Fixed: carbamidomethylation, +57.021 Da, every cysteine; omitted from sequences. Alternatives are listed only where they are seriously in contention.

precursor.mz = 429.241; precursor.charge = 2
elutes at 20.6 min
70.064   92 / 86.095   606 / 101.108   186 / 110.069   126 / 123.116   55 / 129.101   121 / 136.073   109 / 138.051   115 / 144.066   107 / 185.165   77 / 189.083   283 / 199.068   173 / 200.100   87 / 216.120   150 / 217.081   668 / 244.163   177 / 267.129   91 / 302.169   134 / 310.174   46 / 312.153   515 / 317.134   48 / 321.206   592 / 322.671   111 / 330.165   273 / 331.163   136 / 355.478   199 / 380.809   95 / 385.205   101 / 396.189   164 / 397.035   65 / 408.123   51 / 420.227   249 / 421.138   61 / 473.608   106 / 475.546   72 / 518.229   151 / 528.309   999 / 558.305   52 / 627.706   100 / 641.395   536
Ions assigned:
  244.16 y2
  528.31 y5
  641.40 y6
  321.21 y6 2+
  217.08 b2
  330.17 b3
  129.10 y1-H2O
  199.07 b2-H2O
  312.15 b3-H2O
  189.08 a2
  302.17 a3
  420.23 precursor-H2O 2+
  70.06 P immonium
  86.10 L/I immonium
  101.11 K immonium
Candidates:
  DTIVGQPK (confidence 0.90)
Explained intensity: 69%
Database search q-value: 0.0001
Protein match: Nitrous-oxide reductase (nosZ, I3R9L6)

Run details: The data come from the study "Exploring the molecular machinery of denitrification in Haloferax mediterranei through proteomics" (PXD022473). Sampled organism(s): Haloferax mediterranei ATCC 33500. The sample: strain: R-4 (ATCC 33500); material: membrane fraction (detergent micelles); genotype: wild type; treatment: anaerobic with 50 mM nitrate (denitrifying); time: 6 days anaerobic incubation; medium: 20% salt water with 0.5% yeast extract; extract: Triton X-100 solubilised membrane proteins; method: reversed-phase peptide LC, positive ESI QTOF, Auto MS/MS. Digested with trypsin. Fragmentation | CID.